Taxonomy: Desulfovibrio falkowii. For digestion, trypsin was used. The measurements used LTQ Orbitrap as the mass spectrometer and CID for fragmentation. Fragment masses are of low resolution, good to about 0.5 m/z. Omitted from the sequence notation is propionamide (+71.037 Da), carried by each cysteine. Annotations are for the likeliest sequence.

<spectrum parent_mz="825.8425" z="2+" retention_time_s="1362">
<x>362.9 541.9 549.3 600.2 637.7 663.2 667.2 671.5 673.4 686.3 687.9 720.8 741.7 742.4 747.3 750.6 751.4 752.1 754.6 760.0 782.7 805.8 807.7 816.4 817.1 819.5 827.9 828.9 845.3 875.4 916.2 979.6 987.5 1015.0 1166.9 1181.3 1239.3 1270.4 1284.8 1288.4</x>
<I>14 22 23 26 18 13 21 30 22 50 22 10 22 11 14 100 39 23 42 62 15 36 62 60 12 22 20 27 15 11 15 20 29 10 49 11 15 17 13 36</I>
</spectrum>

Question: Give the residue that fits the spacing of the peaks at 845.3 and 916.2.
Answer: The peaks are 70.9 apart, matching alanine (A) with residue mass 71.0.

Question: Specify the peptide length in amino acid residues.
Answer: 15 residues.

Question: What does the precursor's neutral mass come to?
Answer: 1649.670 Da, i.e. (m/z − 1.00728) × 2.

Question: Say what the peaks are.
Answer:
- y3, 362.9
- y5, 549.3
- b5, 600.2
- b6, 671.5
- b7, 845.3
- b8, 916.2
- b9, 987.5
- b12, 1288.4
- b14++, 760.0
- precursor-H2O++, 816.4

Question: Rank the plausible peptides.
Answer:
* RMNTPACAADDATEN, 99%

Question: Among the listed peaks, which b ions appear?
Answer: b5, b6, b7, b8, b9, b12 and b14.

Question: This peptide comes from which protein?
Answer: Uncharacterized protein (Defa_25180, A0ABQ0EB80), residues 75 to 89.